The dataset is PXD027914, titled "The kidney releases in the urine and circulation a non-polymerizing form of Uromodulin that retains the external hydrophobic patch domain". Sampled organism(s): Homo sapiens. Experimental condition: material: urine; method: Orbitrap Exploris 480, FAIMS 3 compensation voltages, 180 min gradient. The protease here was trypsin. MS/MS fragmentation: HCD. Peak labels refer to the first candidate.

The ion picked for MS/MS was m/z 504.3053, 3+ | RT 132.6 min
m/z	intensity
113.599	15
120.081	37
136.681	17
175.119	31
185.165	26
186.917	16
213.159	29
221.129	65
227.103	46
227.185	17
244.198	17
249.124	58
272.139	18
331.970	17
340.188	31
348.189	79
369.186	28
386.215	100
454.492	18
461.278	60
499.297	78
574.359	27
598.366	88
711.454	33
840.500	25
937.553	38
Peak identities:
175.119  y1+ +R
386.215  y3+ +PN
499.297  y4+ +L
598.366  y5+ +V
711.454  y6+ +L
840.500  y7+ +E
937.553  y8+ +P
249.124  b2+ +TF
348.189  b3+ +V
461.278  b4+ +I
574.359  b5+ +I
272.139  y2-NH3+
369.186  y3-NH3+
221.129  a2+
185.165  int(VI-CO)
213.159  int(VI)
227.103  int(PE)
340.188  int(IPE)
120.081  Imm-F
Call: TFVIIPELVLPNR [99%]
Elemental formula: C72H119N17O18
Backbone bonds with an ion: 10 of 12
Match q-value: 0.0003
Source protein: Cadherin-related family member 2 (CDHR2, Q9BYE9)
Residues: 934-946
Organism: Homo sapiens
Neutral mass: 1509.894 Da
Stretches of unproven order: T1-F2, P11-N12